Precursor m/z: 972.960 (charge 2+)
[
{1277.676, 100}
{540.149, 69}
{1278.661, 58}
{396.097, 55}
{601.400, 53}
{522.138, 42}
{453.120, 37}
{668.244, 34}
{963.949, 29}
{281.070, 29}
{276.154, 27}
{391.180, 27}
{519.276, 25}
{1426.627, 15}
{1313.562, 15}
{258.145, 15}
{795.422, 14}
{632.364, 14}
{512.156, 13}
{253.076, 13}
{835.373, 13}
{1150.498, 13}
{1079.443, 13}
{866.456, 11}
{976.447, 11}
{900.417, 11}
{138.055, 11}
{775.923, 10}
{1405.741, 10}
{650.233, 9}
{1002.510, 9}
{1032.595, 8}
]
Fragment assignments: 253.076 (a2), 258.145 (y2-H2O), 276.154 (y2), 281.070 (b2), 391.180 (y3), 396.097 (b3), 453.120 (b4), 512.156 (a5), 519.276 (y4), 522.138 (b5-H2O), 540.149 (b5), 632.364 (y5), 650.233 (b6-H2O), 668.244 (b6), 795.422 (y6), 835.373 (b15^2), 866.456 (y7), 963.949 (precursor-H2O^2), 1079.443 (b10), 1150.498 (b11), 1277.676 (y11), 1313.562 (b12), 1405.741 (y12), 1426.627 (b13)
Candidates:
1. C(+39.99)HDGSKPSQVAYLKDEK (75%)
Measured neutral mass: 1943.905 Da

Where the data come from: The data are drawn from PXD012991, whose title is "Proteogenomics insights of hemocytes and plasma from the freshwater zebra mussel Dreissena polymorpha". This sample is of Dreissena polymorpha origin. Protease for the digest: trypsin. Instrument | Q Exactive.